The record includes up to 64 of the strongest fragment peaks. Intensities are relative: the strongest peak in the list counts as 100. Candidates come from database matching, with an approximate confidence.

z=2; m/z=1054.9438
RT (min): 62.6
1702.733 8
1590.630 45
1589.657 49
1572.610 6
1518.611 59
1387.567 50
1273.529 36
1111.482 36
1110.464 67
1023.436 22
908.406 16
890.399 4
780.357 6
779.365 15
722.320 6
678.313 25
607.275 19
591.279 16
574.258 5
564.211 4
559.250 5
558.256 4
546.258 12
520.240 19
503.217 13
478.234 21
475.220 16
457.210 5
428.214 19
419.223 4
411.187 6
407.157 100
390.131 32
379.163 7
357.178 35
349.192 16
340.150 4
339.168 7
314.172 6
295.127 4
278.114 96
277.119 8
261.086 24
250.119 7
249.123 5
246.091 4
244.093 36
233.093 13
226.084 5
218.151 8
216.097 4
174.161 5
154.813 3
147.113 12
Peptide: YNELAMNYSDETAEEMAK, very strong
Calculated monoisotopic mass: 2107.8714 Da; Mass error: +0.8 ppm; Bond coverage: 16 of 17; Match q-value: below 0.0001; Measured neutral mass: 2107.873 Da
Interpreted peaks: 147.113 [y(1)]; 216.097 [int. NE-28]; 218.151 [y(2)]; 226.084 [int. NE-18]; 244.093 [int. NE]; 246.091 [int. MN]; 250.119 [a(2)]; 261.086 [b(2)-17]; 278.114 [b(2)]; 314.172 [int. ELA]; 339.168 [int. NEL-18]; 349.192 [y(3)]; 357.178 [int. NEL]; 379.163 [a(3)]; 390.131 [b(3)-17]; 407.157 [b(3)]; 428.214 [int. NELA]; 478.234 [y(4)]; 503.217 [b(4)-17]; 520.240 [b(4)]; 574.258 [b(5)-17]; 591.279 [b(5)]; 607.275 [y(5)]; 678.313 [y(6)]; 722.320 [b(6)]; 779.365 [y(7)]; 890.399 [y(8)-18]; 908.406 [y(8)]; 1023.436 [y(9)]; 1110.464 [y(10)]; 1273.529 [y(11)]; 1387.567 [y(12)]; 1518.611 [y(13)]; 1572.610 [y(14)-17]; 1589.657 [y(14)]; 1702.733 [y(15)]

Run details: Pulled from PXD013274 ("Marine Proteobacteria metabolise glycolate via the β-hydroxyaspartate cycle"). organism=Paracoccus denitrificans PD1222. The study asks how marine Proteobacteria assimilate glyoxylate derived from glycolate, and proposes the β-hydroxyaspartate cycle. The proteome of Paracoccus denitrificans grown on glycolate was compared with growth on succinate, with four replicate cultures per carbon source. Sample details: strain: PD1222; material: cells; time: mid-exponential phase; extract: SDS lysate, tryptic peptides (SP3). The protease used was trypsin. Recorded on Q Exactive.